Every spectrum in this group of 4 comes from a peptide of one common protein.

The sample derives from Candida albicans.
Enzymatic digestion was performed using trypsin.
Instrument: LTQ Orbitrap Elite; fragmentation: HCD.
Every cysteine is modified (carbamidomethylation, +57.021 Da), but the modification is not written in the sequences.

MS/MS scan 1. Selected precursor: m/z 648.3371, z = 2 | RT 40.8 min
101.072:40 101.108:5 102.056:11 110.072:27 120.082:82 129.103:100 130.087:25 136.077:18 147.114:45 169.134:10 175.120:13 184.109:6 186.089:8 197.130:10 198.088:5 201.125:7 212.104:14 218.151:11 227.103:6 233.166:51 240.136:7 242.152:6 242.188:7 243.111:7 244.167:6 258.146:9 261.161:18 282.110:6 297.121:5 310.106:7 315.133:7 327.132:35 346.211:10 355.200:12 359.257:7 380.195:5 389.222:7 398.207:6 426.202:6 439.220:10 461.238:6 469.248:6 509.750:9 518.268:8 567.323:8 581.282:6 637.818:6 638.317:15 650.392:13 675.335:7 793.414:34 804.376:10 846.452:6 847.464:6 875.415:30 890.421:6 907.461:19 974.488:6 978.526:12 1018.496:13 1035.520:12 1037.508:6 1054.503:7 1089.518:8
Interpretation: FLQNPEKYEK
How sure: 0.99
Alternatives: none
Fragment annotation:
Q immonium	101.07
K immonium	101.11
E immonium	102.06
F immonium	120.08
y1-H2O+	129.10
y1-NH3+	130.09
Y immonium	136.08
y1+	147.11
a2+	233.17
y2-H2O+	258.15
b2+	261.16
int(PEK)	355.20
b3+	389.22
y3+	439.22
int(NPEK)	469.25
y8-NH3++	509.75
y8++	518.27
y4+	567.32
y6+	793.41
y7-NH3+	890.42
y7+	907.46
y8-NH3+	1018.50
y8+	1035.52

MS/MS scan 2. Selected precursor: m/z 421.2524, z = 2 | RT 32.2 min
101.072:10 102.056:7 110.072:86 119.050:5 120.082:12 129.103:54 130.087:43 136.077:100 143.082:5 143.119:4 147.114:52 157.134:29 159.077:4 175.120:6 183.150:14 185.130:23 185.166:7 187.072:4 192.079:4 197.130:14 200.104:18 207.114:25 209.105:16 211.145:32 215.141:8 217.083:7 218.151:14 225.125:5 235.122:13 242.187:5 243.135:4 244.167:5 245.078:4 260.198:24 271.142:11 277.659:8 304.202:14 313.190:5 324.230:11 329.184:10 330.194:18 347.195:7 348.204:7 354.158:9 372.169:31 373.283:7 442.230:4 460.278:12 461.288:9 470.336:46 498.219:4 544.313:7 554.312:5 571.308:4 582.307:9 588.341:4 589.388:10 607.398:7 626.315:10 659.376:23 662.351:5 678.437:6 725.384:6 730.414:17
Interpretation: YAHPLLK
How sure: 0.99
Alternatives: none
Fragment annotation:
H immonium	110.07
y1-H2O+	129.10
y1-NH3+	130.09
Y immonium	136.08
y1+	147.11
int(PL-CO)	183.15
a2+	207.11
int(AH)	209.11
int(PL)	211.15
int(HP)	235.12
y2-H2O+	242.19
y2+	260.20
y5++	304.20
int(PLL)	324.23
int(HPL)	348.20
b3-H2O+	354.16
b3+	372.17
y3+	373.28
int(HPLL)	461.29
y4+	470.34
a5+	554.31
b5+	582.31
y5+	607.40
y6+	678.44

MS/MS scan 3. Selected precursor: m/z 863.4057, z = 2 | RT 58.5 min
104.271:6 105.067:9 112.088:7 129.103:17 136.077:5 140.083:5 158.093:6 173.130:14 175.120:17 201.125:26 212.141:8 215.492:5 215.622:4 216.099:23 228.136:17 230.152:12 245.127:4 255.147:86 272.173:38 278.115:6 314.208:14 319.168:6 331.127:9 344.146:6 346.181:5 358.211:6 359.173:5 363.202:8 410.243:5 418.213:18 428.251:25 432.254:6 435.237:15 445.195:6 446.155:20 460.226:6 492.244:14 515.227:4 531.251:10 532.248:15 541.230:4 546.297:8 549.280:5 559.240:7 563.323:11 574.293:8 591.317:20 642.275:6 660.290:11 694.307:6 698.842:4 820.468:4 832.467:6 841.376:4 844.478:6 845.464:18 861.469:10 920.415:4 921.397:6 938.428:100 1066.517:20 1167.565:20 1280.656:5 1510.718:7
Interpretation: SQDDLTKPFSDETSR
How sure: 0.99
Alternatives: none
Fragment annotation:
R-NH3 immonium	112.09
y1-NH3+	158.09
y1+	175.12
b2+	216.10
y2-NH3+	245.13
b3+	331.13
int(DDL)	344.15
y3+	363.20
int(DDLT)	445.20
b4+	446.16
y4+	492.24
b5-H2O+	541.23
b5+	559.24
b6-H2O+	642.28
b6+	660.29
y6+	694.31
y7+	841.38
y8-H2O+	920.42
y8-NH3+	921.40
y8+	938.43
y9+	1066.52
y10+	1167.57
y11+	1280.66
y13+	1510.72

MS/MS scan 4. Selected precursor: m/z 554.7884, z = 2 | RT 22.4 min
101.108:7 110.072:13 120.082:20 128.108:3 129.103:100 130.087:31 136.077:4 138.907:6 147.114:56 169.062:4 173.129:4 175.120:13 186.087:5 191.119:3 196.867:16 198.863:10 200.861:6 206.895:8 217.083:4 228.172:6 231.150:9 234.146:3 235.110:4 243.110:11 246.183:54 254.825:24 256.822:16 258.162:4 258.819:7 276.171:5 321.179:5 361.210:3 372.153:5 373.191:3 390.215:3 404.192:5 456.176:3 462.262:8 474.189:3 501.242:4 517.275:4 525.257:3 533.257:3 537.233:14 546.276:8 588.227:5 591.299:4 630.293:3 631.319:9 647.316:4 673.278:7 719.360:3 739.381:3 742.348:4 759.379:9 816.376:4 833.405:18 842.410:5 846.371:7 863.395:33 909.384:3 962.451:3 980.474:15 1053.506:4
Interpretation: KFNQETDVK
How sure: 0.99
Alternatives: none
Fragment annotation:
a1+	101.11
F immonium	120.08
y1-H2O+	129.10
y1-NH3+	130.09
y1+	147.11
int(TD)	217.08
y2-H2O+	228.17
int(NQ)	243.11
y2+	246.18
b2-H2O+	258.16
b2+	276.17
y3+	361.21
int(NQE)	372.15
b3-NH3+	373.19
b3+	390.22
y4+	462.26
b4-NH3+	501.24
prec-NH3++	546.28
y5+	591.30
b5-NH3+	630.29
b5+	647.32
y6+	719.36
y7-NH3+	816.38
y7+	833.41
b7-NH3+	846.37
b7+	863.40
b8+	962.45
y8+	980.47

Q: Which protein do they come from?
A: M-AAA protease subunit (CAALFM_C200700WA, Q5AD10).

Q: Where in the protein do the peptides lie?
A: KFNQETDVK (361-369), FLQNPEKYEK (391-400), YAHPLLK (652-658), SQDDLTKPFSDETSR (746-760).

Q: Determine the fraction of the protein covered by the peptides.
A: Covered: 41 of 846 residues = 5%.